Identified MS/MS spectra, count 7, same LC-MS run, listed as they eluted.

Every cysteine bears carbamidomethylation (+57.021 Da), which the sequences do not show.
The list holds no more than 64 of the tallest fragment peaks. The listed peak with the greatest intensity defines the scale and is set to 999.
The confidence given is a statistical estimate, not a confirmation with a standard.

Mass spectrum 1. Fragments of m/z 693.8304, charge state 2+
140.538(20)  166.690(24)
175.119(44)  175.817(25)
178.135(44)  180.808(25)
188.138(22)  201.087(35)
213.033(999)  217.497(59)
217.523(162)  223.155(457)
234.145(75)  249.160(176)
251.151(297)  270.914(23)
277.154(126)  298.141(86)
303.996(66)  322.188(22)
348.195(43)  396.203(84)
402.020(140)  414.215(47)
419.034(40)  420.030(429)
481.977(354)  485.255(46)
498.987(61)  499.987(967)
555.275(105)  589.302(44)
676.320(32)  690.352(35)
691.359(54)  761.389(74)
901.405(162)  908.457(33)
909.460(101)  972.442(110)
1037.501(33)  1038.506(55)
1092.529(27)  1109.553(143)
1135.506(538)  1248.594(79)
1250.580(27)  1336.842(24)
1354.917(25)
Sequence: HIYAPSEYSYR picked at isotope +1, 99%
Mods: none | Monoisotopic mass: 1384.6412 Da | Precursor neutral mass: 1385.646 Da (M+1 peak)
Fragment annotation:
y1	175.119
a2	223.155
b2	251.151
int(IYA)	348.195
b3-H2O	396.203
b3	414.215
b4	485.255
y7	901.405
y8	972.442
y9	1135.506
y10	1248.594

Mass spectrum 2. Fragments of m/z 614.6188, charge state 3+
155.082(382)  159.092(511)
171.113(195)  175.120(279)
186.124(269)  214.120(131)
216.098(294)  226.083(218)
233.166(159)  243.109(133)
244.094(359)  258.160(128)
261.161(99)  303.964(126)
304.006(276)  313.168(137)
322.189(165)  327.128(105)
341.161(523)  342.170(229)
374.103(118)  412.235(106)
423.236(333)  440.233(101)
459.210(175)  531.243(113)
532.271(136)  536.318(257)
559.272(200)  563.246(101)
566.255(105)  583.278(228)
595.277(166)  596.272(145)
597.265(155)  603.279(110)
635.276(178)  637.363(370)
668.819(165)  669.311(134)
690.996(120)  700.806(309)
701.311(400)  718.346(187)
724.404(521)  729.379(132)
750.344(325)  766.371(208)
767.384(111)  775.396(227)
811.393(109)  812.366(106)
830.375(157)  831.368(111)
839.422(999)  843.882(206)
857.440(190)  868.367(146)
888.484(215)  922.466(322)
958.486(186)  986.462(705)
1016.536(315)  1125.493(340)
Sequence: GPWVNQNDVSFHHM[Oxidation]R picked at isotope +2, 99%
Mods: oxidation on M14 | Monoisotopic mass: 1838.8271 Da | Precursor neutral mass: 1840.835 Da (M+2 peak)
Fragment annotation:
b2	155.082
imm. W	159.092
y1	175.120
a3	313.168
b3	341.161
a4	412.235
b4	440.233
y3	459.210
y4-CH4SO	532.271
y4	596.272
y10-NH3^2+	635.276
y11^2+	700.806
y11^2+ iso1	701.311
y12-CH4SO^2+	718.346
y12^2+	750.344
y6-CH4SO	766.371
y6-H2O	812.366
y6	830.375

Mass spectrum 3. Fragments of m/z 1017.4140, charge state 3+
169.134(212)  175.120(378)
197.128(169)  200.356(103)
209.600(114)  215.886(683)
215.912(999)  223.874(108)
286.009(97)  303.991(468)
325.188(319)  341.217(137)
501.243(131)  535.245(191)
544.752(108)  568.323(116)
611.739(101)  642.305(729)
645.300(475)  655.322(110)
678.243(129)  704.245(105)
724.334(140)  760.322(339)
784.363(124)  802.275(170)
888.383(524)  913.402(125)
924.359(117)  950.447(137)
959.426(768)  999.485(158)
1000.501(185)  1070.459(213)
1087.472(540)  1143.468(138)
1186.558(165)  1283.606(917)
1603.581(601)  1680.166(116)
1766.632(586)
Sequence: SYTRFEEDDDDDDYPVQAQDGSYYR picked at isotope +1, 99%
Mods: none | Monoisotopic mass: 3048.2169 Da | Precursor neutral mass: 3049.220 Da (M+1 peak)
Fragment annotation:
int(PV-CO)	169.134
y1	175.120
int(PV)	197.128
int(PVQ)	325.188
y3	501.243
y9-H2O^2+	535.245
y11^2+	642.305
y5	645.300
b5	655.322
b11-H2O^2+	678.243
y6	760.322
b6	784.363
b13^2+	802.275
y7	888.383
b7	913.402
y8	959.426
y9-NH3	1070.459
y9	1087.472
b9	1143.468
y10	1186.558
y11	1283.606
b13	1603.581
b14	1766.632

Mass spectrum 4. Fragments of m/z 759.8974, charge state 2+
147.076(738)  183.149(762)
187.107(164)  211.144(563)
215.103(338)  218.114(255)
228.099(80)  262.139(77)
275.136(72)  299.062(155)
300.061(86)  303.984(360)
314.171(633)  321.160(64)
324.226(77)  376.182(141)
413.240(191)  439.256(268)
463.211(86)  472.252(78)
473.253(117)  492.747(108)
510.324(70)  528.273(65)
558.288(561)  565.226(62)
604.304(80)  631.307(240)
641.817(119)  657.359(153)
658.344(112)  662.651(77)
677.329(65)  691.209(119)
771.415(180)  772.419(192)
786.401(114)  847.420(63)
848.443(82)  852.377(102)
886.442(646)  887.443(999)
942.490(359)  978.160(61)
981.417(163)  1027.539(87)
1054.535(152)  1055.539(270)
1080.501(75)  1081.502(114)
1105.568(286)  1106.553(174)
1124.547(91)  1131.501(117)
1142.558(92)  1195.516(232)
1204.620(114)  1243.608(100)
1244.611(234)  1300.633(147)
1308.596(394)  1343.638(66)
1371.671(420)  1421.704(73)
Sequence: DVVVYGVEVPGAEGK picked at isotope +1, 99%
Mods: none | Monoisotopic mass: 1516.7773 Da | Precursor neutral mass: 1517.780 Da (M+1 peak)
Fragment annotation:
a2	187.107
b2	215.103
b3	314.171
b4	413.240
y6	558.288
y7	657.359
y8	786.401
y10	942.490
y12	1204.620
b14	1371.671

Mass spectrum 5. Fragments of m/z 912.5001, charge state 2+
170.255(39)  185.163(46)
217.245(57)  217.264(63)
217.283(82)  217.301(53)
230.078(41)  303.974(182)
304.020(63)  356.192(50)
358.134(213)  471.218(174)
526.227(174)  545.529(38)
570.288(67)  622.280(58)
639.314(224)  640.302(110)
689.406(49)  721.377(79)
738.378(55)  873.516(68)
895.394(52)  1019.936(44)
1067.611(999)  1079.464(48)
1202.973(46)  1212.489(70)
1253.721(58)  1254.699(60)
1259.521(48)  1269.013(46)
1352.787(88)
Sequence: DNQIVSVPPGGALLDVTK picked at isotope +1, 90%
Mods: none | Monoisotopic mass: 1821.9836 Da | Precursor neutral mass: 1822.986 Da (M+1 peak)
Fragment annotation:
b2	230.078
int(NQI)	356.192
b3	358.134
b4	471.218
b5	570.288
b6-H2O	639.314
b6-NH3	640.302
b7-H2O	738.378
y9	873.516
y11	1067.611
y13	1253.721
y14	1352.787

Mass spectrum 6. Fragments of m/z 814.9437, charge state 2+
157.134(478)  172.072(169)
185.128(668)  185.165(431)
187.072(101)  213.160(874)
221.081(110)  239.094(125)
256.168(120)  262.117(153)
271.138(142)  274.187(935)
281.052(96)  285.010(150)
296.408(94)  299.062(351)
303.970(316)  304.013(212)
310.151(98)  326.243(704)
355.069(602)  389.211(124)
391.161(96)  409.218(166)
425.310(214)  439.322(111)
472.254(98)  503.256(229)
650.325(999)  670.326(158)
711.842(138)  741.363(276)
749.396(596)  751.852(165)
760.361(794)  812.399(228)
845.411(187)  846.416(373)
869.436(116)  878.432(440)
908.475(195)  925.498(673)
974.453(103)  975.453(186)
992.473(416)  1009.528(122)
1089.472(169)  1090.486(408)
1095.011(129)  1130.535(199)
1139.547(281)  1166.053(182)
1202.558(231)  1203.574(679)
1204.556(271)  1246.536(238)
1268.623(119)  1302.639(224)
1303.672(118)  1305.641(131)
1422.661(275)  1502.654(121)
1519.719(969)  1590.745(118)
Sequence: VLLVIDEPQTDWAK picked at isotope +2, 90%
Mods: none | Monoisotopic mass: 1625.8665 Da | Precursor neutral mass: 1627.873 Da (M+2 peak)
Fragment annotation:
a2	185.165
b2	213.160
b3	326.243
b4	425.310
y7	845.411
y7 iso1	846.416
y8	974.453
y8 iso1	975.453
y9	1089.472
y10	1202.558

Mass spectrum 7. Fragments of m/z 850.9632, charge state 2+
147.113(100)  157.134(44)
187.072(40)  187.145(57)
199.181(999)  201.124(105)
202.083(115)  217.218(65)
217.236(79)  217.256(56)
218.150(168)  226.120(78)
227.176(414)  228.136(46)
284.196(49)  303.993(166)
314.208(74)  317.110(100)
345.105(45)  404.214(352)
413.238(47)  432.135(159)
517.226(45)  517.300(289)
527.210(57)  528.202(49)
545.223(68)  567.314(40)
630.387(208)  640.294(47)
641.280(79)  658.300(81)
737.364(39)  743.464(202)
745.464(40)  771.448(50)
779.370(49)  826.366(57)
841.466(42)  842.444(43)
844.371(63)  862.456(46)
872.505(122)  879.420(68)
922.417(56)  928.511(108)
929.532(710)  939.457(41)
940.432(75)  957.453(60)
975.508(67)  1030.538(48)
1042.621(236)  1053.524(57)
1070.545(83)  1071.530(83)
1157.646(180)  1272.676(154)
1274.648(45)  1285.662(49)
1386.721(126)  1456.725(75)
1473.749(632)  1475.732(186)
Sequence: LISNDDLGELLLGEAK picked at isotope +1, 99%
Mods: none | Monoisotopic mass: 1698.9040 Da | Precursor neutral mass: 1699.912 Da (M+1 peak)
Fragment annotation:
y1	147.113
int(GE)	187.072
a2	199.181
y2-NH3	201.124
int(SN)	202.083
y2	218.150
b2	227.176
int(LLG)	284.196
b3	314.208
int(SND)	317.110
int(NDD)	345.105
y4	404.214
int(LGEL)	413.238
int(SNDD)	432.135
y5	517.300
y6	630.387
b6-H2O	640.294
b6-NH3	641.280
b6	658.300
y7	743.464
p-H2O^2+	841.466
y8	872.505
y9	929.532
b9-H2O	939.457
b9-NH3	940.432
b9	957.453
y10	1042.621
b10-NH3	1053.524
b10	1070.545
y11	1157.646
y12	1272.676
y13	1386.721
y14-NH3	1456.725
y14	1473.749

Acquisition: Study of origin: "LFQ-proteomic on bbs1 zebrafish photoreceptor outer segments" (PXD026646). The analysed material came from Danio rerio. Recorded for this sample: material: photoreceptor outer segments (retina); genotype: bbs1 knockout; time: adult, 5 months; extract: sucrose gradient enriched outer segments. Proteins were subjected to digestion with trypsin. Tandem mass spectra were obtained on Q Exactive HF by means of HCD fragmentation.